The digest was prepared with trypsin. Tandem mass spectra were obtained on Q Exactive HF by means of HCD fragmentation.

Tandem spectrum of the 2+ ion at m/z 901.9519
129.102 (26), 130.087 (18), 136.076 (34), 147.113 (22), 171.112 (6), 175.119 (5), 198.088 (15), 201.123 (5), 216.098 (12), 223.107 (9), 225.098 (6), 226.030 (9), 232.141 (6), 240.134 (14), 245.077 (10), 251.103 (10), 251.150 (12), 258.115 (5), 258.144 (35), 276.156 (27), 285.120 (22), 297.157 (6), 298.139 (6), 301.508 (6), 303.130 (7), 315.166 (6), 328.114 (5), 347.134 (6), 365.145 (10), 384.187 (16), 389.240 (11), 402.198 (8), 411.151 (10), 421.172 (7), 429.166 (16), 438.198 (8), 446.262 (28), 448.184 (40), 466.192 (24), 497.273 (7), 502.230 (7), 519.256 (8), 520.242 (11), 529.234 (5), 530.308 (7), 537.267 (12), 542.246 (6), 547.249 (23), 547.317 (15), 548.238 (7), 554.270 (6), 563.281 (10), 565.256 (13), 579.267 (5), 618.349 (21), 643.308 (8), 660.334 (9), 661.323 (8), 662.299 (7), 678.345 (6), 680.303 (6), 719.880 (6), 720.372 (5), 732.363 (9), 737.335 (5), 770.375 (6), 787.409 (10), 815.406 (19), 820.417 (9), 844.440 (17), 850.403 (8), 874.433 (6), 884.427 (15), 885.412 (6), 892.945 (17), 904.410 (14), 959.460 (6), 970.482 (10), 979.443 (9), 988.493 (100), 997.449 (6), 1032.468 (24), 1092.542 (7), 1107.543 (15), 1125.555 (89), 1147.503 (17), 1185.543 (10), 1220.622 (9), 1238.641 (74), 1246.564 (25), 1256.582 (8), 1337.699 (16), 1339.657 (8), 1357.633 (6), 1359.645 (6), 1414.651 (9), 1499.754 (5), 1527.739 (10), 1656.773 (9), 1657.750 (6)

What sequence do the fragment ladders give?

Since the precursor at m/z 901.9519 has charge 2+, its neutral mass is 1801.889 Da.

With water plus a proton (19.018) as the starting point, the y ladder from the C-terminus reads:
y1 147.113: +128.095 = K
y2 276.156: +129.043 = E
y3 389.240: +113.084 = L/I
y4 446.262: +57.022 = G
y5 547.317: +101.055 = T
y6 618.349: +71.032 = A
y8 844.440: +226.091 = maybe E + P; order not shown
y10 988.493: +144.053 = maybe G + S; order not shown
y11 1125.555: +137.062 = H
y12 1238.641: +113.086 = L/I
y13 1337.699: +99.058 = V
From: last y ion; to: whole peptide (MH+); difference: 465.20 = a gap, not read here

b-ion ladder, read starting at the N-terminus, from a single proton (1.007):
b2 251.103: +250.096 = maybe S + Y; order not shown
b3 365.145: +114.042 = N
b4 466.192: +101.047 = T
b5 565.256: +99.064 = V
b6 678.345: +113.089 = L/I
b7 815.406: +137.061 = H
b9 959.460: +144.054 = maybe G + S; order not shown
b11 1185.543: +226.083 = maybe E + P; order not shown
b12 1256.582: +71.039 = A
b13 1357.633: +101.051 = T
b14 1414.651: +57.018 = G
b15 1527.739: +113.088 = L/I
b16 1656.773: +129.034 = E
The gap from the last b ion to the whole peptide (MH+, less water) is 128.11, which corresponds to K

Reading, N- to C-terminus: {250.096}NTVLH{144.054}{226.083}ATGLEK (unresolved stretches are given as masses). L is written for L/I.

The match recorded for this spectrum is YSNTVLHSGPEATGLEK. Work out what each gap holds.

YS weighs 250.095, for the gap of 250.096.
SG weighs 144.053, for the gap of 144.054.
PE weighs 226.095, for the gap of 226.083.
Calculated mass 1801.885 Da; observed 1801.889 Da.

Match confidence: very strong, 99%
Fragment assignments:
ion	m/z
y1	147.11
y2	276.16
y3	389.24
y4	446.26
y5	547.32
y6	618.35
y8	844.44
y10	988.49
y11	1125.56
y11^2+	563.28
y12	1238.64
y13	1337.70
y14^2+	719.88
y16^2+	820.42
b2	251.10
b3	365.15
b4	466.19
b5	565.26
b6	678.35
b7	815.41
b9	959.46
b11	1185.54
b12	1256.58
b13	1357.63
b14	1414.65
b15	1527.74
b16	1656.77
y1-18	129.10
y1-17	130.09
y2-18	258.14
y10-18	970.48
y11-18	1107.54
y11-18^2+	554.27
y12-18	1220.62
b3-18	347.13
b4-18	448.18
b5-18	547.25
b5-17	548.24
b6-18	660.33
b6-17	661.32
b8-18	884.43
b8-17	885.41
b10-17^2+	520.24
a2	223.11
a4	438.20
a5	537.27
a7	787.41
a15	1499.75
precursor-18^2+	892.95
internal GL	171.11
internal NT-18	198.09
internal TV	201.12
internal NT	216.10
internal HS	225.10
internal LH	251.15
internal SNT-18	285.12
internal NTV-18	297.16
internal PEA	298.14
internal SNT	303.13
internal NTV	315.17
internal SNTV	402.20
imm(Y)	136.08